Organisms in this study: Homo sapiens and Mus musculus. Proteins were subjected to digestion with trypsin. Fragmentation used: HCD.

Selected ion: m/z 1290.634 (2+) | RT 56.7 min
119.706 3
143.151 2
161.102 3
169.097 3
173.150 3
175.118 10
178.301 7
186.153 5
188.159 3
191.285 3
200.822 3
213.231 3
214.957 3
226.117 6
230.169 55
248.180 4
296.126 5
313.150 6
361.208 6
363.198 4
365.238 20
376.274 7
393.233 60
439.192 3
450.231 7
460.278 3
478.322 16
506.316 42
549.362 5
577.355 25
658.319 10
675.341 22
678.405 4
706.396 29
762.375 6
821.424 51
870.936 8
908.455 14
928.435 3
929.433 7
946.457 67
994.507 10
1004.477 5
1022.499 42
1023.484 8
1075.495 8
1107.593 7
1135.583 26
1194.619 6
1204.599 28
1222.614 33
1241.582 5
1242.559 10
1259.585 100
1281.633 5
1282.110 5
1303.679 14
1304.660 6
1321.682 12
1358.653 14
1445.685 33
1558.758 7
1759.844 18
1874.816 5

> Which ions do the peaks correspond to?
175.118 y1+ +R, 363.198 y3+ +ST, 450.231 y4+ +S, 675.341 y6+ +PQ, 762.375 y7+ +S, 946.457 y9+ +PS, 1075.495 y10+ +E, 1259.585 y12+ +PS, 1358.653 y13+ +V, 1445.685 y14+ +S, 1558.758 y15+ +I, 1759.844 y17+ +SN, 393.233 b1+ +(+229.16)-Y, 506.316 b2+ +L, 577.355 b3+ +A, 706.396 b4+ +E, 821.424 b5+ +D, 908.455 b6+ +S, 1022.499 b7+ +N, 1135.583 b8+ +I, 1222.614 b9+ +S, 1321.682 b10+ +V, 658.319 y6-NH3+, 929.433 y9-NH3+, 1241.582 y12-H2O+, 1242.559 y12-NH3+, 1204.599 b9-H2O+, 1303.679 b10-H2O+, 1304.660 b10-NH3+, 365.238 a1+, 478.322 a2+, 549.362 a3+, 678.405 a4+, 994.507 a7+, 1107.593 a8+, 1194.619 a9+, 1281.633 parent-H2O++, 1282.110 parent-NH3++, 226.117 PQ internal, 313.150 SPQ internal, 230.169 tag ion

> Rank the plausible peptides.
{"(+229.16)-YLAEDSNISVPSEPSSPQSSTR": "high"}

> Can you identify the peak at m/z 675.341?
At m/z 675.341 the ion is y6+, which denotes the last 6 residues (PQSSTR), charge 1+.

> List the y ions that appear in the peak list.
y1, y3, y4, y6, y7, y9, y10, y12, y13, y14, y15 and y17.